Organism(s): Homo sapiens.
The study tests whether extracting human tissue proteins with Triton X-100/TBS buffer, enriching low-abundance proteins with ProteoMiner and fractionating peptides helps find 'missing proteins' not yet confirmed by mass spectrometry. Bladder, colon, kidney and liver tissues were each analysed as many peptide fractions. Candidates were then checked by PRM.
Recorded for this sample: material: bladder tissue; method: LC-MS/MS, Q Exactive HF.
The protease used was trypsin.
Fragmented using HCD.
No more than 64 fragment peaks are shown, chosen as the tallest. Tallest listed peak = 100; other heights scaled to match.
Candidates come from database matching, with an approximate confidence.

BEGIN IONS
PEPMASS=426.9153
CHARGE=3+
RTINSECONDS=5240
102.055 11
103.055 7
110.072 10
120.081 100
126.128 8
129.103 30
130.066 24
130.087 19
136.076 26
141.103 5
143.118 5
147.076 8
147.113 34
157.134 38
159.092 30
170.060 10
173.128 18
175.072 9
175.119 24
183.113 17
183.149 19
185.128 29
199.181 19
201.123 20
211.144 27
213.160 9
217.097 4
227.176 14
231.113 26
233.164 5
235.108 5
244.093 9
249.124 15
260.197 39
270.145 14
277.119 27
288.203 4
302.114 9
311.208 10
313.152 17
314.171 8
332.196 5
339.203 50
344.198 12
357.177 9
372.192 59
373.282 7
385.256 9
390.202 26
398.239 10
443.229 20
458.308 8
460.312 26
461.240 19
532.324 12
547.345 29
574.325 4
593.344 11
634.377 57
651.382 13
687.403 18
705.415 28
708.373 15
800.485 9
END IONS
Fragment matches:
| m/z | ion |
|---|---|
| 147.11 | y1 +K |
| 260.20 | y2 +L |
| 373.28 | y3 +L |
| 460.31 | y4 +S |
| 547.35 | y5 +S |
| 634.38 | y6 +S |
| 705.42 | y7 +A |
| 277.12 | b2 +EF |
| 390.20 | b3 +L |
| 461.24 | b4 +A |
| 574.33 | b5 +L |
| 129.10 | y1-18 |
| 130.09 | y1-17 |
| 687.40 | y7-18 |
| 800.49 | y8-18 |
| 372.19 | b3-18 |
| 443.23 | b4-18 |
| 102.06 | a1 |
| 249.12 | a2 |
| 147.08 | int(SS-28) |
| 157.13 | int(LA-28) |
| 173.13 | int(SL-28) |
| 175.07 | int(SS) |
| 183.11 | int(SL-18) |
| 185.13 | int(LA) |
| 199.18 | int(LL-28) |
| 201.12 | int(SL) |
| 227.18 | int(LL) |
| 332.20 | int(FLA) |
| 120.08 | Imm-F |
Possible peptides:
#1 EFLALASSSLLK 0.99
Formula: C59H99N13O18; Share of listed intensity explained: 62%; Cleavages seen: 10 of 11; Organism: Homo sapiens; Observed mass: 1277.724 Da